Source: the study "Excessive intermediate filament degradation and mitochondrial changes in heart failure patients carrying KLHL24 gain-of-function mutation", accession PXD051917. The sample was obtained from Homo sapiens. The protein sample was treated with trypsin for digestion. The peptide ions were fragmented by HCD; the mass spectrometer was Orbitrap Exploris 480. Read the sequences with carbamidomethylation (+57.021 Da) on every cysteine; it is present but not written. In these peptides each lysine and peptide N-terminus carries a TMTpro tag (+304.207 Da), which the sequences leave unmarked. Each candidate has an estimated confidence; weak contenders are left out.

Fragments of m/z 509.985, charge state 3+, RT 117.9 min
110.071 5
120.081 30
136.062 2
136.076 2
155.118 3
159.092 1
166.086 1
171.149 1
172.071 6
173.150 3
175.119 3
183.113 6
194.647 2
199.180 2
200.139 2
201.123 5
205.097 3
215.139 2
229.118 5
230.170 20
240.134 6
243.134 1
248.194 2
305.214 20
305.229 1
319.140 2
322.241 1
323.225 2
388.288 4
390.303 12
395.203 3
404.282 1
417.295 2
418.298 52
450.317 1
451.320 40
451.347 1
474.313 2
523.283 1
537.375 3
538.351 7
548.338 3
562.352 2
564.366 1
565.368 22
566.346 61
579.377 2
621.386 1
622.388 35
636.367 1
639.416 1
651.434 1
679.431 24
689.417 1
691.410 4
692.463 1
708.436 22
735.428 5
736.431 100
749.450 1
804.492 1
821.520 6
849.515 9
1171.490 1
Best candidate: LFGNILDK
Assignment confidence: 0.99
Competing matches: n/a
Modified residues: only the fixed ones; Observed mass: 1526.933 Da; Order not shown by the fragments: none
Ions assigned:
110.071 5 ?
120.081 30 imm(F)
136.062 2 ?
136.076 2 ?
155.118 3 ?
159.092 1 ?
166.086 1 ?
171.149 1 ?
172.071 6 internal GN
173.150 3 ?
175.119 3 ?
183.113 6 ?
194.647 2 ?
199.180 2 ?
200.139 2 ?
201.123 5 internal LD-CO
205.097 3 internal FG
215.139 2 ?
229.118 5 internal LD
230.170 20 ?
240.134 6 ?
243.134 1 ?
248.194 2 ?
305.214 20 whole tag
305.229 1 ?
319.140 2 internal FGN
322.241 1 ?
323.225 2 ?
388.288 4 ?
390.303 12 a1
395.203 3 ?
404.282 1 ?
417.295 2 ?
418.298 52 b1
450.317 1 ?
451.320 40 y1
451.347 1 ?
474.313 2 ?
523.283 1 ?
537.375 3 a2
538.351 7 ?
548.338 3 y2-H2O
562.352 2 ?
564.366 1 ?
565.368 22 b2
566.346 61 y2
579.377 2 ?
621.386 1 ?
622.388 35 b3
636.367 1 ?
639.416 1 ?
651.434 1 ?
679.431 24 y3
689.417 1 ?
691.410 4 ?
692.463 1 ?
708.436 22 a4
735.428 5 ?
736.431 100 b4
749.450 1 ?
804.492 1 ?
821.520 6 a5
849.515 9 b5
1171.490 1 ?